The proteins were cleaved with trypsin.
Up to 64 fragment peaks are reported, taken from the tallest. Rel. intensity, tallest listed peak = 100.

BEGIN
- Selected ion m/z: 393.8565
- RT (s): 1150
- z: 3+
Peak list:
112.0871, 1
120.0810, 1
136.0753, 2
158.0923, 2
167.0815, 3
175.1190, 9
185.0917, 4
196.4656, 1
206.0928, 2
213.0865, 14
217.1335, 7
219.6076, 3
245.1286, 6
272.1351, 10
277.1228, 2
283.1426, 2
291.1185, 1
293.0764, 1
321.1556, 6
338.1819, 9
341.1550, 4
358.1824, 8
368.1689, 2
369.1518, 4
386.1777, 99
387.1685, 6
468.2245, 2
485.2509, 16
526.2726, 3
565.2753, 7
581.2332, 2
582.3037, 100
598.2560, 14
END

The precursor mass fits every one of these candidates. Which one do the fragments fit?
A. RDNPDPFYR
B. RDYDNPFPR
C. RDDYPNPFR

A, peptide RDNPDPFYR.

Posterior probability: 99%
Assigned peaks: [(112.0871, "imm(R-NH3)"), (120.0810, "imm(F)"), (136.0753, "imm(Y)"), (158.0923, "y1-NH3"), (175.1190, "y1"), (185.0917, "PD-CO internal"), (213.0865, "PD internal"), (217.1335, "PF-CO internal"), (245.1286, "PF internal"), (272.1351, "b2"), (283.1426, "y4-NH3^2"), (291.1185, "b5-NH3^2"), (321.1556, "y2-NH3"), (338.1819, "y2"), (358.1824, "a3"), (368.1689, "b3-H2O"), (369.1518, "b3-NH3"), (386.1777, "b3"), (468.2245, "y3-NH3"), (485.2509, "y3"), (565.2753, "y4-NH3"), (581.2332, "b5-NH3"), (582.3037, "y4"), (598.2560, "b5")]